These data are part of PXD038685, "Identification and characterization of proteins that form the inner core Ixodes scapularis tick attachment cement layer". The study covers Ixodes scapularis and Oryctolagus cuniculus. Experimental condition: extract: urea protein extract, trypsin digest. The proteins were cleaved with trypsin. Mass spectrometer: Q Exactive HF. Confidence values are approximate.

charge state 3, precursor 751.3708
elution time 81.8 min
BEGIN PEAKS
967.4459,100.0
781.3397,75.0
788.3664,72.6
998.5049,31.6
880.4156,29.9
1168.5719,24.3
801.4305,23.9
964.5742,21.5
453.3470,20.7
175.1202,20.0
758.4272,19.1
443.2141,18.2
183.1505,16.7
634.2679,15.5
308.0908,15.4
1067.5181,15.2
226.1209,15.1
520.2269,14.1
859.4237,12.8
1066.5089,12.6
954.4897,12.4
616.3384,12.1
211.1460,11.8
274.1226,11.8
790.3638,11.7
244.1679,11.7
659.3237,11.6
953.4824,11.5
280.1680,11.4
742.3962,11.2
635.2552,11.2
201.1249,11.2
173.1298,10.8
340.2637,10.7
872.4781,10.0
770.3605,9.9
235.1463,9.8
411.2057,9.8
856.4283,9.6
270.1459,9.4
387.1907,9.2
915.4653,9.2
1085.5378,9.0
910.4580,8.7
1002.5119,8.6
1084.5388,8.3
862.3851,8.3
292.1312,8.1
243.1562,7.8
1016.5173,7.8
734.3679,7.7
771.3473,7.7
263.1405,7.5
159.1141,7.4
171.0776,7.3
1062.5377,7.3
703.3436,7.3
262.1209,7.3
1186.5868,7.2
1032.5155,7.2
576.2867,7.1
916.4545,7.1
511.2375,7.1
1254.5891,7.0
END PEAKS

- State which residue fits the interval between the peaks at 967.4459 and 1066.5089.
  Measured gap 99.0630 versus residue mass 99.0684: a match to valine (V).

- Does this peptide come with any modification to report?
  Yes, carbamidomethylation on C3.

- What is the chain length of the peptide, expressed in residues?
  Residues: 19.

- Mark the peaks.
  520.2269 [y4], 634.2679 [y5 +N], 781.3397 [y6 +F], 880.4156 [y7 +V], 967.4459 [y8 +S], 1066.5089 [y9 +V], 1254.5891 [y11 +ST], 659.3237 [b5], 788.3664 [b6 +E], 443.2141 [b7++ +P], 998.5049 [b8 +L], 1085.5378 [b9 +S], 1186.5868 [b10 +T], 387.1907 [y3-H2O], 770.3605 [b6-H2O], 771.3473 [b6-NH3], 1067.5181 [b9-H2O], 1168.5719 [b10-H2O], 173.1298 [int(LS-CO)], 183.1505 [int(PL-CO)], 201.1249 [int(LS)], 211.1460 [int(PL)], 262.1209 [int(FN)], 274.1226 [int(LC(cam))]

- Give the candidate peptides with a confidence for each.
  KLC(cam)EQEPLSTVSVFNDEEK
Estimated probability: 0.99

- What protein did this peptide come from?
  Ricinusin, putative (IscW_ISCW023901, B7QMQ5, Ixodes scapularis), residues 81 to 99; the same sequence is also encoded elsewhere (other genes: 1).